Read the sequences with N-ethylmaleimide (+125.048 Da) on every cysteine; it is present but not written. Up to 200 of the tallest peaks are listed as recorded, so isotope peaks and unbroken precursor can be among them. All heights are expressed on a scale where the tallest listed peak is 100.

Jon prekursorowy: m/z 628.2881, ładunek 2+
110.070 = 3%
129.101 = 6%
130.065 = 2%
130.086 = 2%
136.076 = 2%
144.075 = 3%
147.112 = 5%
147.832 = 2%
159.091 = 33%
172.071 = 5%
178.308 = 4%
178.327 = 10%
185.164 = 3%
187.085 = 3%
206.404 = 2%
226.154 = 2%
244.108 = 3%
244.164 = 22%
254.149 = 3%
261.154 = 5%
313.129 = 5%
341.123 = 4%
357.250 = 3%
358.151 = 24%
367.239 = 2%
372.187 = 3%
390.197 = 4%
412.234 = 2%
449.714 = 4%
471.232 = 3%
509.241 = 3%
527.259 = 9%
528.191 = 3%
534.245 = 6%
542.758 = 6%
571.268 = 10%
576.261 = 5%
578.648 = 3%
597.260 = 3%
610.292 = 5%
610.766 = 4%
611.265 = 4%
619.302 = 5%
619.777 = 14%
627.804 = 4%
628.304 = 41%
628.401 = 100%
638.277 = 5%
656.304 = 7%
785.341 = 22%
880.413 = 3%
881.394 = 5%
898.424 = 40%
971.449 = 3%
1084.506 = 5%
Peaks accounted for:
mz,ion
147.112,y1
261.154,y2
390.197,y3
527.259,y4
656.304,y5
785.341,y6
898.424,y7
449.714,y7++
1084.506,y8
542.758,y8++
571.268,y9++
172.071,b2
358.151,b3
471.232,b4
129.101,y1-H2O
130.086,y1-NH3
372.187,y3-H2O
509.241,y4-H2O
638.277,y5-H2O
880.413,y7-H2O
881.394,y7-NH3
534.245,y8-NH3++
341.123,b3-NH3
144.075,a2
619.777,p-NH3++
244.108,internal GW
110.070,H immonium
159.091,W immonium
Best candidate: NGWLEEHENK
Posterior probability: 0.99
Competing matches: none found
Mods: none
Chemical formula: C54H78N16O19
Monoisotopic mass: 1254.5629 Da
Precursor error: -1.0 ppm
Intensity explained: 49%
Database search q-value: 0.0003

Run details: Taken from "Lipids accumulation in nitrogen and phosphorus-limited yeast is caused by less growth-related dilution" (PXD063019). The study covers Yarrowia lipolytica and Rhodotorula toruloides. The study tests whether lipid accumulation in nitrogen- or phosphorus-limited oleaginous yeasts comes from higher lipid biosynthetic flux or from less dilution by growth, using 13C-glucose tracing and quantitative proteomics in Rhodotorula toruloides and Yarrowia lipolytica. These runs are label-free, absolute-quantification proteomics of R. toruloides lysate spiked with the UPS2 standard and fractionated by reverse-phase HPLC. Sample details: strain: IFO0880; material: cells; method: label-free data-dependent acquisition, Orbitrap Fusion Lumos. Proteolysis: trypsin. The technique used to fragment the peptides was HCD.